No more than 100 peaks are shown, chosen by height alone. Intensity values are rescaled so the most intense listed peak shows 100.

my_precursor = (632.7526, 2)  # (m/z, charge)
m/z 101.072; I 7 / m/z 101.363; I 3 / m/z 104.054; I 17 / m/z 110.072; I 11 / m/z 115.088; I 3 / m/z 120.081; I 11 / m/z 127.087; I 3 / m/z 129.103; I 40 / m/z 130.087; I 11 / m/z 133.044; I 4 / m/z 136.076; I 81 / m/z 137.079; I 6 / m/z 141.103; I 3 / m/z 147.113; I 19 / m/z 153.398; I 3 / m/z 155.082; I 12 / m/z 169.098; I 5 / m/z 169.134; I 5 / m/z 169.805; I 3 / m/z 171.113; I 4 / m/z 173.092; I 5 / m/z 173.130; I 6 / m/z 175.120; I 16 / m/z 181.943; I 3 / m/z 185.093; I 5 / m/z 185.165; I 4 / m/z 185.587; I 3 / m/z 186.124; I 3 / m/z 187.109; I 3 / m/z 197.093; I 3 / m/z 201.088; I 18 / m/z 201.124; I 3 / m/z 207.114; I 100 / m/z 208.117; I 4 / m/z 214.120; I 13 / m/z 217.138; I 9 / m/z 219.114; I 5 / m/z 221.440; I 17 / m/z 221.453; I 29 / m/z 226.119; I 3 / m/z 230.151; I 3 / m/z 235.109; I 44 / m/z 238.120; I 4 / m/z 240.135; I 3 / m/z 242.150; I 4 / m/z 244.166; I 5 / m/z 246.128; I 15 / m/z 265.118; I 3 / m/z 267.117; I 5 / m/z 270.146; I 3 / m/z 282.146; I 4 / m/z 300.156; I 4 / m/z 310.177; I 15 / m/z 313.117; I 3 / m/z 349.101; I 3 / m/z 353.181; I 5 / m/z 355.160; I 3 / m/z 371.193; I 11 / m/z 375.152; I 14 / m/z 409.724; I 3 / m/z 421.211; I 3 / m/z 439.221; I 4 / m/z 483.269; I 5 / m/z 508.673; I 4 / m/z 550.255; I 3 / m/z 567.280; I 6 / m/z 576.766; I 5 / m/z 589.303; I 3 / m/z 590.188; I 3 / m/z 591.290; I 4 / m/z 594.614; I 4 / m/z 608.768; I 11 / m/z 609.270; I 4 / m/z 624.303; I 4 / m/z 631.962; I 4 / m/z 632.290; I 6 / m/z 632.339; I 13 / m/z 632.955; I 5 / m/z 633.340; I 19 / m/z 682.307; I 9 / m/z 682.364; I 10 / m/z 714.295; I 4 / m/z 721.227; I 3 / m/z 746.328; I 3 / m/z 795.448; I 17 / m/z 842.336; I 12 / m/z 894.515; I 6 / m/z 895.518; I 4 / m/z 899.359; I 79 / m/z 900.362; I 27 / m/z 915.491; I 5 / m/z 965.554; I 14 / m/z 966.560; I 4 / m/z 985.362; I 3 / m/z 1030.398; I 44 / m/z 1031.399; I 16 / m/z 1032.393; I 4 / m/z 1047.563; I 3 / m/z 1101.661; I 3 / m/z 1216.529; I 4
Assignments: y1 = 147.113; y2 = 310.177; y3 = 439.221; y4 = 567.280; y5 = 682.307; y6 = 842.336; y7 = 899.359; y8 = 1030.398; b2 = 235.109; y1-H2O = 129.103; y1-NH3 = 130.087; y3-H2O = 421.211; y4-NH3 = 550.255; a2 = 207.114; internal-MGC[+57.0215] = 349.101; imm(Q) = 101.072; imm(M) = 104.054; imm(C(cam)) = 133.044; imm(Y) = 136.076; imm(Y) iso1 = 137.079; a2 iso1 = 208.117; y7 iso1 = 900.362; y8 iso1 = 1031.399
Top candidate: AYMGC[+57.0215]DQEYK
Estimated confidence: very high
Modifications: carbamidomethylation on C5; Formula: C53H77N13O19S2; Explained intensity: 53%; Bond coverage: 8 of 9; Protein: U5 small nuclear ribonucleoprotein 200 kDa helicase (SNRNP200, O75643); Residues: 2112-2121; Taxon: Homo sapiens; Neutral mass: 1263.491 Da; Order not fixed by the main ion series: A1-Y2

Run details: The sample was taken from Homo sapiens. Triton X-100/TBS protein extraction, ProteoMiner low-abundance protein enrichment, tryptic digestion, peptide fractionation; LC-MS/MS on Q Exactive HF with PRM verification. The sample: material: bladder tissue; method: LC-MS/MS, Q Exactive HF. The fragments were produced by HCD.